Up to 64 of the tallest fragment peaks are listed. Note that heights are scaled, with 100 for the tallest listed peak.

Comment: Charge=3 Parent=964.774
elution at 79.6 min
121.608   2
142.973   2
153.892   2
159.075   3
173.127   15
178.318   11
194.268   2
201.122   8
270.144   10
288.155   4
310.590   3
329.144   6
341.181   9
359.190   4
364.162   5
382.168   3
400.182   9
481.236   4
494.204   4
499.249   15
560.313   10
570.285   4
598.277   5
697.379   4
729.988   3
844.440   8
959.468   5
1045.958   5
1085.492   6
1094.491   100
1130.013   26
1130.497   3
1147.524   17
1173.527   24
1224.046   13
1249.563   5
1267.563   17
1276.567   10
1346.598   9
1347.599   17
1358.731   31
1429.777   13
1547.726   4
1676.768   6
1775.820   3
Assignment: SLSASTSAPC(nem)SVESLAEGMDFHGTINR (confidence 0.99)
Elemental formula: C120H190N34O45S2; Calculated monoisotopic mass: 2891.3066 Da; Explained intensity: 73%; Observed mass: 2891.300 Da; Order not fixed by the main ion series: S1-L2, C10-S11, S14-L15, G18-M19, G23-R27
Explained peaks:
159.075	int(SA)
173.127	a2
201.122	b2
270.144	b3-18
288.155	b3
341.181	b4-18
359.190	b4
560.313	y5
697.379	y6
844.440	y7
959.468	y8
1045.958	y18(2+)
1085.492	y19-18(2+)
1094.491	y19(2+)
1130.013	y20(2+)
1130.497	y10-17
1147.524	y10
1173.527	y21(2+)
1224.046	y22(2+)
1267.563	y23(2+)
1276.567	y11
1346.598	y25(2+)
1347.599	y12
1547.726	y14
1676.768	y15
1775.820	y16

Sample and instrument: Organisms in this study: Yarrowia lipolytica and Rhodotorula toruloides. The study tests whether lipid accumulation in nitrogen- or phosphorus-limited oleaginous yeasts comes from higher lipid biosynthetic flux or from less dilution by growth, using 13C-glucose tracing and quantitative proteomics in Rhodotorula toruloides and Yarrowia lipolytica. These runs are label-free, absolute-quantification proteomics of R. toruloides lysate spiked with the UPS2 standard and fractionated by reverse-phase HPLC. Digestion of the proteins employed trypsin. Spectra were acquired by HCD fragmentation.